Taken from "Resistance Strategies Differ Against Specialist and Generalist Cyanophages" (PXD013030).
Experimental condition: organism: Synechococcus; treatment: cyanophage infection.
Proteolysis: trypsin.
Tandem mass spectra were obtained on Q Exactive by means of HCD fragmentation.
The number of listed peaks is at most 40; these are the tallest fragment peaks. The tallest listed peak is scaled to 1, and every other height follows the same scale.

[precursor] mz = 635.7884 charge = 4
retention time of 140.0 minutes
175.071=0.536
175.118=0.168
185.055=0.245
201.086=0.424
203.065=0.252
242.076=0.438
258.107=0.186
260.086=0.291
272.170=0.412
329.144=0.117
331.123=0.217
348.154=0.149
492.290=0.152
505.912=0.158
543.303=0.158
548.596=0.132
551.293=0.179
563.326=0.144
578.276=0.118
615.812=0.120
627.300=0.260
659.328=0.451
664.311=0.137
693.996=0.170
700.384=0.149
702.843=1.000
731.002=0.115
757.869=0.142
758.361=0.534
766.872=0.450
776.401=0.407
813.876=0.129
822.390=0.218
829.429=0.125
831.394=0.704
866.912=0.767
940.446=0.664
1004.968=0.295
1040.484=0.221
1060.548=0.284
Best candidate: DSGAEAEFAEQSSESK[Carboxymethyl]EHAGLFR
Match confidence: 30%
What each peak is: 175.071 = a(2); 175.118 = y(1); 185.055 = b(2)-H2O; 203.065 = b(2); 242.076 = b(3)-H2O; 258.107 = GAE internal; 260.086 = b(3); 329.144 = AEQ internal; 331.123 = b(4); 348.154 = AEF internal; 492.290 = y(4); 563.326 = y(5); 700.384 = y(6); 758.361 = y(13)-H2O²⁺; 829.429 = y(7)